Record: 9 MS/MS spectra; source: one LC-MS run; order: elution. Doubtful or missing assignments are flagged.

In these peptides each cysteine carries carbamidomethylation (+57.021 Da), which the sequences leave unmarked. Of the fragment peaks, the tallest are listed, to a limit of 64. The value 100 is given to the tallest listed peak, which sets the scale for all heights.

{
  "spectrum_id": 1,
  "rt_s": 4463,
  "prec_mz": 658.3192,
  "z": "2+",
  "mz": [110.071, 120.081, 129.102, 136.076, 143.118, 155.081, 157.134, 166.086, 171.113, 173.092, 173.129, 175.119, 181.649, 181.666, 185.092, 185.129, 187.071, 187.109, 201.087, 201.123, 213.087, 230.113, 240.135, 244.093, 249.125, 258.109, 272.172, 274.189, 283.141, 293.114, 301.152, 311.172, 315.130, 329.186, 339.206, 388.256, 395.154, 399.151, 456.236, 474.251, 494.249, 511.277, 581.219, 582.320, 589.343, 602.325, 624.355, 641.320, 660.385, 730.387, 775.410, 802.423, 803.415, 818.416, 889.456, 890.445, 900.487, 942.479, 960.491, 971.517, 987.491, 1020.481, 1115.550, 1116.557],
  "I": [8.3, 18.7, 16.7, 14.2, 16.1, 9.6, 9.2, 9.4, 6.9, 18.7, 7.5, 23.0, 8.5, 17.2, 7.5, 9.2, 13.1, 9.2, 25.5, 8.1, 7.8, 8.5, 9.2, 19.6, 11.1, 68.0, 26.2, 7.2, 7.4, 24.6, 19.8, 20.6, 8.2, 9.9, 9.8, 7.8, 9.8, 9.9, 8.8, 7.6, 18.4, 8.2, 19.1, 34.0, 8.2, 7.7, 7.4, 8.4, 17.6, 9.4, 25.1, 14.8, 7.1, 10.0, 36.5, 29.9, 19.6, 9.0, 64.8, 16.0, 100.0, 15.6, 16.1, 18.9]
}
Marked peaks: y8 = 987.49; b3 = 258.11; y7 = 890.45; b2 = 201.09; y6 = 775.41; y1 = 175.12; y10 isotope = 1116.56; a2 = 173.09; y8++ = 494.25; y5 = 660.39; y10 = 1115.55; internal APDD = 399.15; a3 = 230.11; y4 = 589.34; y2 = 274.19
ID: AEGAPDDALW(ox)VR (moderate)

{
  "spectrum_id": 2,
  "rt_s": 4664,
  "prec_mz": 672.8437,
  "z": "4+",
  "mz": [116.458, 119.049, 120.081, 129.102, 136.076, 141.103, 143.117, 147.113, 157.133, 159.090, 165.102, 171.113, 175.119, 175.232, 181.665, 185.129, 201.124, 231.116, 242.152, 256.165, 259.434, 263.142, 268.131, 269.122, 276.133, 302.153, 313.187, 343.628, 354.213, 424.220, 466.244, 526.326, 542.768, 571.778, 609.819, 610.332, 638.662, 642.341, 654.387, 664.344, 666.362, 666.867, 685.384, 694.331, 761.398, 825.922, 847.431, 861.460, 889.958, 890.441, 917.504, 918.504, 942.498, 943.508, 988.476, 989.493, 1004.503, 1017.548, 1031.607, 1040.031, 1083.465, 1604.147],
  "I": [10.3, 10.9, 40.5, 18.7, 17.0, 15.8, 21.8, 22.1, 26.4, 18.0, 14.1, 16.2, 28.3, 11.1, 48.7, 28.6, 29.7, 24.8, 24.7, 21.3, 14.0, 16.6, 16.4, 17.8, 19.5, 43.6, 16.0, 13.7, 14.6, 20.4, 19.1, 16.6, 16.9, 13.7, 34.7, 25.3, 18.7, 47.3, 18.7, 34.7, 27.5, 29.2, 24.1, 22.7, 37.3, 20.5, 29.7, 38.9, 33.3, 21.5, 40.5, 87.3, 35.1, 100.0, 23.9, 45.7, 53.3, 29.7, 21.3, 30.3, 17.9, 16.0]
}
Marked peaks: y18++ = 1004.50; y12++ = 761.40; y10++ = 609.82; y15++ = 889.96; y19++ = 1040.03; a2 = 201.12; y11++ isotope = 666.87; y1 = 175.12; y11++ = 666.36; internal LAG = 242.15; y8-NH3 = 988.48; y7-H2O = 890.44; y13++ = 825.92; imm(W) = 159.09; internal PGN = 269.12; internal LAGA = 313.19
ID: VEPGNLAGATGAEW(kyn)IGRPPHEELQR (weak)

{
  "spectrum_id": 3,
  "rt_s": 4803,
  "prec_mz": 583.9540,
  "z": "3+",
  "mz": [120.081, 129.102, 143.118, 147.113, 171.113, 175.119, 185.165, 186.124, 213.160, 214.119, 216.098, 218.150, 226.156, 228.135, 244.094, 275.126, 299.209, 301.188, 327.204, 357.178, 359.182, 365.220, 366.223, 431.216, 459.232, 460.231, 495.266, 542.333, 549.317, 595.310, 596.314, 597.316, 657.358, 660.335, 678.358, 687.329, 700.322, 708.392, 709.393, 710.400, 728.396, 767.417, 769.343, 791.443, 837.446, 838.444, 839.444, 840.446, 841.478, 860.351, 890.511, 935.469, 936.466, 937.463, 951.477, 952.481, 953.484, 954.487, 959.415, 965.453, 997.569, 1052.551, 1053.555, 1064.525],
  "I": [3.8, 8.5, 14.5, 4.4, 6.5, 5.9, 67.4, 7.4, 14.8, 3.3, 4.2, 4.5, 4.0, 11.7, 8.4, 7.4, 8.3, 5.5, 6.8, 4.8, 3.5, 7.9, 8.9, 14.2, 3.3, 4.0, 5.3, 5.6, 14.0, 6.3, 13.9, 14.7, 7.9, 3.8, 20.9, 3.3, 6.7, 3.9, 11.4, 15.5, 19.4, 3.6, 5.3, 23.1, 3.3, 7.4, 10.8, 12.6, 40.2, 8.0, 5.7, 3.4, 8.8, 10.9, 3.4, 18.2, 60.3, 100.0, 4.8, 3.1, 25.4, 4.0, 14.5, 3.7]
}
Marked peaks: y6 = 791.44; y5 = 678.36; b4 = 431.22; y4 = 549.32; b8 = 860.35; b2 = 275.13; b7 = 700.32; y1 = 175.12; y7 = 890.51; b9 = 959.42; imm(F) = 120.08
ID: HHGVPN(deam)GCVLEFNLR (strong)

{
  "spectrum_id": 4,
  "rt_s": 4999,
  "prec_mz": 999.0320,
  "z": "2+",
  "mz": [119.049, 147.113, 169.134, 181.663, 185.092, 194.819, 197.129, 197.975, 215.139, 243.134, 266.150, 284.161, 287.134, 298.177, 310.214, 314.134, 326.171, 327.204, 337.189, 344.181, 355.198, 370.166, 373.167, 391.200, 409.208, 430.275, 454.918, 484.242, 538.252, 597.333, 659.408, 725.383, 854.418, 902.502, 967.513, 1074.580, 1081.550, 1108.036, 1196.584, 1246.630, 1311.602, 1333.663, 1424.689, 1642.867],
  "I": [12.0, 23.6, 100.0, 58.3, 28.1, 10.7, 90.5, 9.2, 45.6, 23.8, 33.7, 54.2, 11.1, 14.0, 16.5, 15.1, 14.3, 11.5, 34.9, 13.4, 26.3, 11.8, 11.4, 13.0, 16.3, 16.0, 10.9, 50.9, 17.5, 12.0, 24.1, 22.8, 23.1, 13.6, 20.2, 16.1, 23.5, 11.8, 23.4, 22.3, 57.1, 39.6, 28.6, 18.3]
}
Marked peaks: a2 = 169.13; b2 = 197.13; b3 = 284.16; y13 = 1333.66; b4-H2O = 337.19; b3-H2O = 266.15; b4 = 355.20; y6 = 659.41; y1 = 147.11; y12 = 1246.63; y16 = 1642.87; internal PVL = 310.21; y10 = 1074.58; y8 = 902.50; a4 = 327.20; internal TAN = 287.13
ID: PVSAPVLSGDTANEGTQLIK (strong)

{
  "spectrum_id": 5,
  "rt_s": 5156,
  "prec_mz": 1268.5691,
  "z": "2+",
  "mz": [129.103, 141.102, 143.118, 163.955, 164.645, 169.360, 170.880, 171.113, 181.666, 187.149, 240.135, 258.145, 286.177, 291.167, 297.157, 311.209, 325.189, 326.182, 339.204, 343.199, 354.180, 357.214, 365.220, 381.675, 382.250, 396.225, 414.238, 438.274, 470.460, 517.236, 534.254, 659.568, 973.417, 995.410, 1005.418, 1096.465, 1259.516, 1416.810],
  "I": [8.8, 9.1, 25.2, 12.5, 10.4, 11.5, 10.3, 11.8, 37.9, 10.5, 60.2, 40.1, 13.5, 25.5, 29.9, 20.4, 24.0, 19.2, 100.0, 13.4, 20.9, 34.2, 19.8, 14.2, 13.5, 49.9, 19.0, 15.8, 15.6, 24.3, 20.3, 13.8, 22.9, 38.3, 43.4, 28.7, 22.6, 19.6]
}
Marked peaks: b4-H2O = 339.20; b3-H2O = 240.14; y18++ = 1005.42; b3 = 258.15; y8 = 995.41; b4 = 357.21; internal APAG = 297.16; y9 = 1096.47; y3 = 291.17; a2 = 143.12; y18-CH4SO++ = 973.42; y10 = 1259.52; internal PAGGA = 354.18; y5 = 534.25; b5-H2O = 438.27; internal SVV = 286.18; b2 = 171.11; y1-H2O = 129.10
ID: GISVVAPAGGAYSM(ox)YTNW(diox)EQDGSK (weak)

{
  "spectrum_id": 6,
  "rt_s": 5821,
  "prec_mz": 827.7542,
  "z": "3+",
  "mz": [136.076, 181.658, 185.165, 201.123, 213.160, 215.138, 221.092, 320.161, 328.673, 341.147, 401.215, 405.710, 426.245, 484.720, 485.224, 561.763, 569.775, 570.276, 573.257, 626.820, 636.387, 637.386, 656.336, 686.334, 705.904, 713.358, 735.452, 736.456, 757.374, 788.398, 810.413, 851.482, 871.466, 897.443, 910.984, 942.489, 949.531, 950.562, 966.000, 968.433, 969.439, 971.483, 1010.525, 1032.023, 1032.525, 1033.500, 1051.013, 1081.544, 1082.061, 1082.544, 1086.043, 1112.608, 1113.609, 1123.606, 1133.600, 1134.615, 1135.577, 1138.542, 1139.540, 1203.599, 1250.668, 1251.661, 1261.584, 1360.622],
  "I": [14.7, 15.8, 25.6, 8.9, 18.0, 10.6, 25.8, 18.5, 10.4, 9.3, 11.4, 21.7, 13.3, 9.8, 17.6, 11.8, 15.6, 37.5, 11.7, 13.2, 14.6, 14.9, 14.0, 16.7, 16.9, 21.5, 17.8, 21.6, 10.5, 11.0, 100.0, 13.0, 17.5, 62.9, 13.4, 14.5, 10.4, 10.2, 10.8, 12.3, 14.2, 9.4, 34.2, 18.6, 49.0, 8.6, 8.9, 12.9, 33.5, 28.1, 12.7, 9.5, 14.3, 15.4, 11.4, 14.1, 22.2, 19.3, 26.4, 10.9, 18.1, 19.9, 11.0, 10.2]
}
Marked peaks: b2 = 221.09; y18++ = 1032.02; b3 = 320.16; y7 = 735.45; imm(Y) = 136.08; y6 = 636.39; y4 = 426.25; y19++ = 1081.54; b4-H2O = 401.22; y17-NH3++ = 966.00; y9 = 949.53; y10 = 1112.61
ID: YGVVDQNN(deam)ELVHYVDVPLPGPR (weak) / YGVVDQN(deam)NELVHYVDVPLPGPR (very weak) / YGVVDQ(deam)NNELVHYVDVPLPGPR (very weak)
The site of the modification is ambiguous.

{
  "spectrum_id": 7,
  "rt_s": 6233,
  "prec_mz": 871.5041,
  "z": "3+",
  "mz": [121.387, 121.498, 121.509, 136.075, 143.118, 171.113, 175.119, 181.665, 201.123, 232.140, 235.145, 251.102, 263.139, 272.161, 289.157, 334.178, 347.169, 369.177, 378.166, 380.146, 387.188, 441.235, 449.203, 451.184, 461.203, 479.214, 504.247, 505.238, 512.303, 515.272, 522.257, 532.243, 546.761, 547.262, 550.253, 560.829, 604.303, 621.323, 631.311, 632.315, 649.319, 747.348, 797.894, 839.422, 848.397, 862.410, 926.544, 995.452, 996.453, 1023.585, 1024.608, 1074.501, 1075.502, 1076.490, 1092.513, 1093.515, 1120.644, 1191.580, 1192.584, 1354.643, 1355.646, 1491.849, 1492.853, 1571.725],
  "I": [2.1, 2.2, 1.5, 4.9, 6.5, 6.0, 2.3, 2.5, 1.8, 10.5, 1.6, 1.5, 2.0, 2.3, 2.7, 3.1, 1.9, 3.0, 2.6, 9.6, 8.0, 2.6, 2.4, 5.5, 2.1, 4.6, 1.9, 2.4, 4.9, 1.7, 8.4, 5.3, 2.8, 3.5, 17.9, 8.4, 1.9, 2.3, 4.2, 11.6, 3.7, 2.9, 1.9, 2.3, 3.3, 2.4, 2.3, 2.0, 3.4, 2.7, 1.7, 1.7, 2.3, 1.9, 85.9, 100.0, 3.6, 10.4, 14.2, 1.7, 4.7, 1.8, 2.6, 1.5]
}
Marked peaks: y12++ = 560.83; y11++ = 512.30; y12 = 1120.64; y11 = 1023.59; b13 isotope = 1492.85; y1 = 175.12; y10 = 926.54; b13 = 1491.85
ID: LTQLLELRPDLAQPPPGSIAALAAR with an M+1 precursor (weak)

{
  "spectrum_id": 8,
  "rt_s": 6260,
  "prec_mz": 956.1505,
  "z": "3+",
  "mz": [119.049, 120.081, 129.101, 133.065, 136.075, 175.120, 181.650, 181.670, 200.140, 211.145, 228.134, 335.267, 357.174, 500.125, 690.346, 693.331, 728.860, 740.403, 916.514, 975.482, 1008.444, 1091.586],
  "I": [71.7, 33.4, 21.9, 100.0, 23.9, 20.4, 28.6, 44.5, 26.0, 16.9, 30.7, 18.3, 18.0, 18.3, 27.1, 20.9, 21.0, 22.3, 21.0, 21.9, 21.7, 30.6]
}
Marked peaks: b2 = 228.13; y6 = 690.35; a2 = 200.14; imm(Y) = 136.08; b7 = 740.40; y8 = 916.51; y1 = 175.12; b3 = 357.17
ID: NIEVVQGYALTESCGGGTLLLSEDALR with an M+1 precursor (weak)

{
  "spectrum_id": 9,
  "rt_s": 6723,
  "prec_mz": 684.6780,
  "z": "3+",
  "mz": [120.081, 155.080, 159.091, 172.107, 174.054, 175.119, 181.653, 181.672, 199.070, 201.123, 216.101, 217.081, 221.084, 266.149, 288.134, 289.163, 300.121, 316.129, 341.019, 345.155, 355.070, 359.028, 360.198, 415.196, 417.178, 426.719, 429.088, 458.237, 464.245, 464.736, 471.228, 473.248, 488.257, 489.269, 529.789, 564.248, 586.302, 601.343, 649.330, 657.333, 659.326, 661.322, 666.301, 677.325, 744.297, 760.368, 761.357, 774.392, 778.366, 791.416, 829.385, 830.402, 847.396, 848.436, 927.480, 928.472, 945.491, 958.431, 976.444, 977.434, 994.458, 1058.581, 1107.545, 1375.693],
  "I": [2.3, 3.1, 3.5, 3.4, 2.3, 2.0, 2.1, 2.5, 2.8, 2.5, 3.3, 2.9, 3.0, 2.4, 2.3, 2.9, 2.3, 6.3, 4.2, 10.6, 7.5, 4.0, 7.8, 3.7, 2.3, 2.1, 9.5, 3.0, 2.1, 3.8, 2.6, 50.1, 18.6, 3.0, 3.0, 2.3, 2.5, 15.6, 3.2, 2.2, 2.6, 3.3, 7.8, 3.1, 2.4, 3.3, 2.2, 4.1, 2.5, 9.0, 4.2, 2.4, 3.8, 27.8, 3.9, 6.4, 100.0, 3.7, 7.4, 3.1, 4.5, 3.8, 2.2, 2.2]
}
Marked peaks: y8 = 945.49; y8++ = 473.25; y7 = 848.44; y4 = 488.26; y5 = 601.34; internal PGW(kyn) = 345.16; y6 = 791.42; y3 = 360.20; b8-H2O = 976.44; y8-NH3 = 928.47; b2 = 316.13; b8 = 994.46; y6-NH3 = 774.39; y8-NH3++ = 464.74; b7-H2O = 847.40; y9 = 1058.58; imm(W) = 159.09; b6-H2O = 760.37; a5 = 649.33; b5 = 677.33; internal PG = 155.08; internal LPGW(kyn) = 458.24; y9++ = 529.79; internal SE = 217.08; y2 = 289.16; internal SE-H2O = 199.07; y4-NH3 = 471.23; b5-H2O = 659.33; b6 = 778.37; internal PGW(kyn)LQ = 586.30; b3 = 417.18; a2 = 288.13; b4 = 564.25; imm(F) = 120.08; b9 = 1107.55; y12 = 1375.69; internal PGW(kyn)LQA = 657.33; y1 = 175.12
ID: WETFLTSELPGW(kyn)LQANR (strong)

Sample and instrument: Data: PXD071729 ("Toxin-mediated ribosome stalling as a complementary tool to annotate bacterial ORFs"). Organism of origin: Mycobacterium tuberculosis H37Rv. The digest was prepared with trypsin. Data acquired on Orbitrap Eclipse.